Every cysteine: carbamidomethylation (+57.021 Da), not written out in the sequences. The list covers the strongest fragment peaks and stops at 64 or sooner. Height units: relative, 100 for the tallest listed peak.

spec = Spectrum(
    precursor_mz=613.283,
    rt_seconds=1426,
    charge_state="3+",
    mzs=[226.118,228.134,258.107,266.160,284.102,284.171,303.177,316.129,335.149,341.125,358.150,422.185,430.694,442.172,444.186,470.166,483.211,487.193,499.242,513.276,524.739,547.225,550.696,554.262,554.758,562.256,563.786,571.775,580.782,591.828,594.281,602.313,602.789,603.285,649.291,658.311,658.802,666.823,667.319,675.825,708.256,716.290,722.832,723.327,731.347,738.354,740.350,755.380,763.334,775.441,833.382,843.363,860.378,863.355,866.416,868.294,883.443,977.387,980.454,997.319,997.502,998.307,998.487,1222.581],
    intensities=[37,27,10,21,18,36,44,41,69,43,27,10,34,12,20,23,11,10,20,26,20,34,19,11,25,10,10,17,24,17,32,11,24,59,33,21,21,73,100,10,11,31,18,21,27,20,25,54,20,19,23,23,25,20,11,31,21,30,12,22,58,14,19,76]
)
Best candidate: GNWEQPQNQNQTQHK at M+1 (0.90)
Mods: none; Bonds covered: 9 of 14; Protein: Ubiquitin-associated protein 2-like (UBAP2L, Q14157); Precursor neutral mass: 1836.827 Da (M+1 peak)
Peaks accounted for: 284.171 y2 +HK, 513.276 y4 +TQ, 755.380 y6 +NQ, 883.443 y7 +Q, 499.242 y8++ +N, 1222.581 y10 +PQ, 675.825 y11++ +Q, 740.350 y12++ +E, 833.382 y13++ +W, 358.150 b3 +GNW, 487.193 b4 +E, 266.160 y2-H2O, 738.354 y6-NH3, 866.416 y7-NH3, 980.454 y8-NH3, 554.262 y9-H2O++, 554.758 y9-NH3++, 602.789 y10-H2O++, 603.285 y10-NH3++, 666.823 y11-H2O++, 667.319 y11-NH3++, 731.347 y12-H2O++, 341.125 b3-NH3, 470.166 b4-NH3, 226.118 QP internal, 258.107 EQ internal, 316.129 WE internal, 444.186 WEQ internal

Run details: Species: Homo sapiens. The sample: material: cell lysate tryptic digest; method: 1D RP UHPLC-MS/MS, 600 min gradient. Digestion: trypsin. Acquired with HCD fragmentation.